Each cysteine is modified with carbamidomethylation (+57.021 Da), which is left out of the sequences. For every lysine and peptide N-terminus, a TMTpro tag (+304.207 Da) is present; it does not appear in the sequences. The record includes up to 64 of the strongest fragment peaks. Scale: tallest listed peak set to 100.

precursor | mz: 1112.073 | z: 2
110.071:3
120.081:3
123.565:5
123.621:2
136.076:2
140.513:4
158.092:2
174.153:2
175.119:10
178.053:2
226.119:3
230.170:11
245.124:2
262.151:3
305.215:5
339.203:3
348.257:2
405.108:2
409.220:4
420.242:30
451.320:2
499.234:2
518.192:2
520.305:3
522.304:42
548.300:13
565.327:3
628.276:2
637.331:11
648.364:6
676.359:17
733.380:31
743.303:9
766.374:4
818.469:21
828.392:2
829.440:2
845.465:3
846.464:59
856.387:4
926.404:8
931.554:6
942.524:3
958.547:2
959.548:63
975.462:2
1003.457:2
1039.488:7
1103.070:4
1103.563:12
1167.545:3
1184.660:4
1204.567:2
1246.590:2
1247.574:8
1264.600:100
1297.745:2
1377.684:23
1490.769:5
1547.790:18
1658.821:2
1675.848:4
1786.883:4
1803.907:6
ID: DQQGIIPQLCEDLFSR
Estimated confidence: 0.99
Modifications: only the fixed ones
Elemental formula: C90[13C]7H156N24[15N]2O31S
Calculated monoisotopic mass: 2222.1326 Da
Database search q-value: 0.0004
From protein: Kinesin-like protein KIF1A (Kif1a, P33173)
Taxon: Mus musculus
Observed mass: 2222.131 Da
Interpreted peaks:
y10 1264.600
b6 959.548
b5 846.464
y4 522.304
b4 733.380
b1 420.242
y11 1377.684
a5 818.469
y13 1547.790
b3 676.359
b2 548.300
precursor-NH3 2+ 1103.563
y5 637.331
y1 175.119
PQLCED internal 743.303
y7 926.404
y10-NH3 1247.574
y8 1039.488
y15 1803.907
a6 931.554
a3 648.364
whole tag 305.215
y12 1490.769
precursor-H2O 2+ 1103.070
y6 766.374
y3 409.220
y15-NH3 1786.883
y14 1675.848
b8 1184.660
y9 1167.545
PQ internal 226.119
a2 520.305
imm(F) 120.081
b6-NH3 942.524
IPQ internal 339.203
y2 262.151
LCED internal 518.192
y10-H2O 1246.590
y14-NH3 1658.821
PQLCE internal 628.276
b5-NH3 829.440
b9 1297.745
CED internal 405.108
y2-NH3 245.124
y1-NH3 158.092
PQLC internal 499.234

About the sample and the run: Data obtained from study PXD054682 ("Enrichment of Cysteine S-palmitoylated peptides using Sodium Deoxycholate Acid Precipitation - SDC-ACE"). The study's record names Acyrthosiphon pisum and Mus musculus. Conditions of this sample: material: tissue membrane protein fraction (pooled TMT mix of six tissues); tmt channels: kidney, heart, brain, liver, brown adipose tissue, white adipose tissue (2 replicates each), tissue mixture; extract: SDC-ACE enriched de-palmitoylated peptides; method: TMTpro labelling, high pH RP fractionation, Orbitrap Exploris 480, HCD; fraction: high pH fraction 04. Digested with trypsin. Method used for fragmentation: HCD.